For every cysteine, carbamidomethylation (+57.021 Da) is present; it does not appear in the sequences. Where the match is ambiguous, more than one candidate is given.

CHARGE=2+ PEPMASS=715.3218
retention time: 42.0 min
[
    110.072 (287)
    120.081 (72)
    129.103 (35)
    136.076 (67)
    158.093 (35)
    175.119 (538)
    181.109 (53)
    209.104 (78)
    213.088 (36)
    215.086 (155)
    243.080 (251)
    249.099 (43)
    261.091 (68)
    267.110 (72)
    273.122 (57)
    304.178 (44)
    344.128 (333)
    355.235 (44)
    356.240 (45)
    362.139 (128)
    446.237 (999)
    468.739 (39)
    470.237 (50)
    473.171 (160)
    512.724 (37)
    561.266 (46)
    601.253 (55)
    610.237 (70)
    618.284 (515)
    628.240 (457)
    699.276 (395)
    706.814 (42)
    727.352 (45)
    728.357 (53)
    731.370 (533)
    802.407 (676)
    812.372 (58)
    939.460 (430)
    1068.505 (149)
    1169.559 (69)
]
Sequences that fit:
1. [Acetyl]-SMTEHALGDGVDR (99%)
Formula: C57H92N18O23S
Intensity explained: 89%
Protein's organism: Homo sapiens
Observed mass: 1428.629 Da
Fragment matches: 110.072 [imm(H)] | 158.093 [y1-17] | 175.119 [y1] | 181.109 [int. HA-28] | 209.104 [int. HA] | 243.080 [b2-18] | 249.099 [int. EH-18] | 261.091 [b2] | 267.110 [int. EH] | 273.122 [y2-17] | 344.128 [b3-18] | 362.139 [b3] | 446.237 [y4] | 470.237 [y9^2] | 473.171 [b4-18] | 561.266 [y5] | 601.253 [y6-17] | 618.284 [y6] | 628.240 [b5] | 699.276 [b6] | 706.814 [precursor-17^2] | 731.370 [y7] | 802.407 [y8] | 939.460 [y9] | 1068.505 [y10] | 1169.559 [y11]

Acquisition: Sample origin: Homo sapiens. Fragmentation method: HCD.